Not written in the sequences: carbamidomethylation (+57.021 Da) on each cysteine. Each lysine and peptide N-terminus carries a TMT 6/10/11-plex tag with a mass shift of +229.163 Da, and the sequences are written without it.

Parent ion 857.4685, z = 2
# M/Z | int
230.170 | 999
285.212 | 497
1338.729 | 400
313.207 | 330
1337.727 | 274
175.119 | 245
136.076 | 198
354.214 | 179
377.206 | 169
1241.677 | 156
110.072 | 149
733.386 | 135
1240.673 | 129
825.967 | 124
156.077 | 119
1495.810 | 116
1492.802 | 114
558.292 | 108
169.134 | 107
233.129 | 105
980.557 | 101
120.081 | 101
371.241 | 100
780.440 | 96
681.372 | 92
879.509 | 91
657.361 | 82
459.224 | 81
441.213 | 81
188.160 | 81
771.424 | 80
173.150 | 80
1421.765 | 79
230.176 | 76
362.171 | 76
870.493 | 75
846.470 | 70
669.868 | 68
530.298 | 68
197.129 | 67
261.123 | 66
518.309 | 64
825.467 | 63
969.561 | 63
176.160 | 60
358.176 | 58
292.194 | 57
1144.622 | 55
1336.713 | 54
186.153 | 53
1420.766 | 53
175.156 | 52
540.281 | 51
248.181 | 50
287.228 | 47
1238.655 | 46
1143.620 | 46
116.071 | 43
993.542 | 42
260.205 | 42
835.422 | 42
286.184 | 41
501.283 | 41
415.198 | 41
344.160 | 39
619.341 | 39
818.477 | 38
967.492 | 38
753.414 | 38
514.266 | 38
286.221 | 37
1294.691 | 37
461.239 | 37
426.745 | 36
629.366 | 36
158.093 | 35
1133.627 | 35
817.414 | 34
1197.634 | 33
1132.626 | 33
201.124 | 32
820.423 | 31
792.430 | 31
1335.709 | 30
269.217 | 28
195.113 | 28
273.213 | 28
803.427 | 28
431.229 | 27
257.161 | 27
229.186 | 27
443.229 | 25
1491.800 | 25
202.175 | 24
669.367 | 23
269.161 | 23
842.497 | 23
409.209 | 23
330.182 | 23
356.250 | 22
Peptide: M[Oxidation]PPYTVVYFPVR [0.99]
Modifications: oxidation on M1; Elemental formula: C80[13C]4H125N16[15N]O19S; Theoretical neutral mass: 1712.9163 Da; Bonds covered: 10 of 11; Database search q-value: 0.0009; From protein: Glutathione S-transferase P (GSTP1, P09211); Order taken from the database: P10-V11
What each peak is: 120.081 Imm-F, 136.076 Imm-Y, 158.093 y1-NH3, 175.119 y1, 230.170 cleaved tag, 257.161 y2-NH3, 344.160 internal-PYT-H2O, 354.214 y3-NH3, 358.176 internal-PPY, 362.171 internal-PYT, 371.241 y3, 377.206 b1, 459.224 internal-PPYT, 461.239 internal-PYTV, 501.283 y4-NH3, 518.309 y4, 558.292 internal-PPYTV, 657.361 internal-PPYTVV, 669.367 y11++, 681.372 y5, 771.424 b5-CH4SO, 780.440 y6, 817.414 b5-H2O, 825.467 precursor-CH4SO++, 825.967 precursor-CH4SO++ iso1, 835.422 b5, 870.493 b6-CH4SO, 879.509 y7, 969.561 b7-CH4SO, 980.557 y8, 1132.626 b8-CH4SO, 1133.627 b8-CH4SO iso1, 1143.620 y9, 1144.622 y9 iso1, 1240.673 y10, 1241.677 y10 iso1, 1337.727 y11, 1338.729 y11 iso1

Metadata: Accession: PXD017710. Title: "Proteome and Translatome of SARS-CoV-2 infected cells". Taxon: Homo sapiens. Peptides were produced with trypsin as the protease. The fragmentation method was HCD, and the measurements were made on Q Exactive HF.